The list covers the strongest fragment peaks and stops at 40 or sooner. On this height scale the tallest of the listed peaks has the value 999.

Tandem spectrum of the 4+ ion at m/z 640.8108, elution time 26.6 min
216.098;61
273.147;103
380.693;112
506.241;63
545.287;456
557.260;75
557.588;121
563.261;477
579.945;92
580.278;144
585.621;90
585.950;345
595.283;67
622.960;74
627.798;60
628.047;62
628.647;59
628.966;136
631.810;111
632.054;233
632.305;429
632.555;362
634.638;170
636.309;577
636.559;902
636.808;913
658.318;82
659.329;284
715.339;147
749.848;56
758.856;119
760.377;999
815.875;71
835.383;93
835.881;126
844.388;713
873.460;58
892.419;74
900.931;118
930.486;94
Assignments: 760.377 (y6) | 636.808 (p-NH3 4+ iso1) | 636.559 (p-NH3 4+) | 844.388 (b17 2+) | 636.309 (p-H2O 4+) | 563.261 (b17 3+) | 545.287 (y4) | 659.329 (y5) | 634.638 (b19 3+) | 715.339 (b14 2+) | 835.881 (b17-NH3 2+) | 758.856 (b15 2+) | 900.931 (b18 2+) | 380.693 (y6 2+) | 273.147 (y4 2+) | 930.486 (y8) | 835.383 (b17-H2O 2+) | 658.318 (b13 2+) | 892.419 (b18-NH3 2+) | 815.875 (b16 2+) | 506.241 (b15 3+) | 216.098 (int TN) | 873.460 (y7) | 749.848 (b15-H2O 2+)
Candidates, best first:
- KFTVHSPDASSGTNSNGITNPC(+57.02)IR, probability 90%
Error: +0.2 ppm
Bonds covered: 8 of 23
Precursor neutral mass: 2559.214 Da

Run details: Sample conditions: run type: standard. MS2 fragmentation method: HCD. Sample: chemically synthesised peptides.